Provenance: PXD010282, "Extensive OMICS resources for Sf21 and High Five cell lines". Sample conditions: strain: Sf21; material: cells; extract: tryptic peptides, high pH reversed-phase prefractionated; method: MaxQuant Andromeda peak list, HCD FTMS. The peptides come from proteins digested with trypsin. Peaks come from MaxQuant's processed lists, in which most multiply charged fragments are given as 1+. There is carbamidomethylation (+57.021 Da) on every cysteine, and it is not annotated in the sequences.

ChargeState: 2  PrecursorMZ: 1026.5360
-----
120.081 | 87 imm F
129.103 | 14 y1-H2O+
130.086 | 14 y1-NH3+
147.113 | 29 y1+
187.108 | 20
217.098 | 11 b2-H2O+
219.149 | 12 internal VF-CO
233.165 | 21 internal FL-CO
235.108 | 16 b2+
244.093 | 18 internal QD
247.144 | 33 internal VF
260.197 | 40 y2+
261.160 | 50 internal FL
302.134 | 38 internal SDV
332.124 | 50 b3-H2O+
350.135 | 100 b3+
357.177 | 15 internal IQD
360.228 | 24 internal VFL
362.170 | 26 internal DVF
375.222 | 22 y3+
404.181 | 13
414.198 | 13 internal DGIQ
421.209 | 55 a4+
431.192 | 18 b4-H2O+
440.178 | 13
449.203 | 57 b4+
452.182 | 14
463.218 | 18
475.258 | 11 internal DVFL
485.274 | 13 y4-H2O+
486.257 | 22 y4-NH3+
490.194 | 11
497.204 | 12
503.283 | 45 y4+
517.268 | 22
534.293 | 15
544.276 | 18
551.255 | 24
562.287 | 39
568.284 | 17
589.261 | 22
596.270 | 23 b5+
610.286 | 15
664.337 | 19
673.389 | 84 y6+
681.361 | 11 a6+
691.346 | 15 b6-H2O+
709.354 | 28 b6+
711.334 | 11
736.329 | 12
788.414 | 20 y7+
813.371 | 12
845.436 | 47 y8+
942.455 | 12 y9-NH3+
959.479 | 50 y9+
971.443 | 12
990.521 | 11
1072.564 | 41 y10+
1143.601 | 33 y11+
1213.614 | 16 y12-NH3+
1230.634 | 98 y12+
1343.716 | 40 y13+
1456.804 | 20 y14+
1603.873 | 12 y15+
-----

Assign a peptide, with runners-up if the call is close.
FSDVFLISALNGDGIQDIK 0.99

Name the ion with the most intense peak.
That peak, m/z 350.135, is b3+: the first 3 residues (FSD), charge 1+.

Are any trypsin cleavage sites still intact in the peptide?
No missed sites.